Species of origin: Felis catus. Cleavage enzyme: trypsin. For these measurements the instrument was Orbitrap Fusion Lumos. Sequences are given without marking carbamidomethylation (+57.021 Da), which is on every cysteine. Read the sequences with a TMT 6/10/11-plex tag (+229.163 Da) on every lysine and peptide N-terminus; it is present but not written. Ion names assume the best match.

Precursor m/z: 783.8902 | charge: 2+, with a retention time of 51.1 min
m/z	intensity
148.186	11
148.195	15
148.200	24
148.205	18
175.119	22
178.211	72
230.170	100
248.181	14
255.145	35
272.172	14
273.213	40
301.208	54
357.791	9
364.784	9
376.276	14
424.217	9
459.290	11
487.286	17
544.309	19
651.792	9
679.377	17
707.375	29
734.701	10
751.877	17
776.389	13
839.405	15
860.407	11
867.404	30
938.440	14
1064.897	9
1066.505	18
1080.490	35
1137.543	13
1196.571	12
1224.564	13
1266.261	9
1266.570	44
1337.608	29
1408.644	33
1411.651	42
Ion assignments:
- y(1)+, 175.119
- y(2)+, 272.172
- y(8)+, 860.407
- y(10)+, 1080.490
- y(11)+, 1266.570
- b(1)+, 301.208
- b(2)+, 487.286
- b(3)+, 544.309
- b(4)+, 707.375
- b(5)+, 867.404
- b(6)+, 938.440
- b(7)+, 1066.505
- b(8)+, 1137.543
- b(9)+, 1224.564
- y(2)-NH3+, 255.145
- a(1)+, 273.213
- a(2)+, 459.290
- a(4)+, 679.377
- a(5)+, 839.405
- a(9)+, 1196.571
- whole tag, 230.170
Best candidate: AWGYCAQASAPR
Probability correct: 99%
Elemental formula: C66[13C]4H104N19[15N]O19S
Calculated mass: 1565.7612 Da
Explained intensity: 61%
Observed mass: 1565.766 Da